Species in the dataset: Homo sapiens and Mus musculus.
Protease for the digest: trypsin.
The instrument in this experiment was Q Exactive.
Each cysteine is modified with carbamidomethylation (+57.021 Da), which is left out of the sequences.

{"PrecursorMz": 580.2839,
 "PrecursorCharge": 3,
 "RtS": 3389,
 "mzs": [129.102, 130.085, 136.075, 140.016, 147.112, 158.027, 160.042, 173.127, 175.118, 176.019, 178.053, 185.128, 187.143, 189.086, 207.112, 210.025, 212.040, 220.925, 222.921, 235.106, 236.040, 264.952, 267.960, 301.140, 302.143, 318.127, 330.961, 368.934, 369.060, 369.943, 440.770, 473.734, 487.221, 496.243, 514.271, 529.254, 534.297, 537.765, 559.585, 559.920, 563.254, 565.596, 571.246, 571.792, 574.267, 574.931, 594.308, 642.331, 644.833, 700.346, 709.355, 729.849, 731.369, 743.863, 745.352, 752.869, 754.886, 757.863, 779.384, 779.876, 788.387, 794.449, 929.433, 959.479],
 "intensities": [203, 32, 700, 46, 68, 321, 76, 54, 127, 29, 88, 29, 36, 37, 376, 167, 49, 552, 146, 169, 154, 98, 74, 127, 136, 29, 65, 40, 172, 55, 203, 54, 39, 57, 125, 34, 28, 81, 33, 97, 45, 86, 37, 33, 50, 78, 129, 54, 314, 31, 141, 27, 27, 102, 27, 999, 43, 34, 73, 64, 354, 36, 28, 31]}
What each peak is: 175.118 y1 +R | 473.734 y8++ | 537.765 y9++ +Q | 594.308 y10++ +L | 644.833 y11++ +T | 709.355 y12++ +E | 752.869 y13++ +S | 788.387 y14++ +A | 235.106 b2 +YA | 514.271 y4-NH3 | 642.331 y5-H2O | 929.433 y8-NH3 | 529.254 y9-NH3++ | 700.346 y12-H2O++ | 743.863 y13-H2O++ | 779.384 y14-H2O++ | 779.876 y14-NH3++ | 207.112 a2 | 318.127 internal SET | 136.075 imm(Y)
Peptide: YASETLQAQSEEARR [secure]
Theoretical neutral mass: 1737.8282 Da
Explained intensity: 51%
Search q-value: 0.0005
Source protein: Pre-mRNA-splicing factor ISY1 homolog (ISY1, Q9ULR0)
Measured neutral mass: 1737.830 Da
Order taken from the database: A8-R14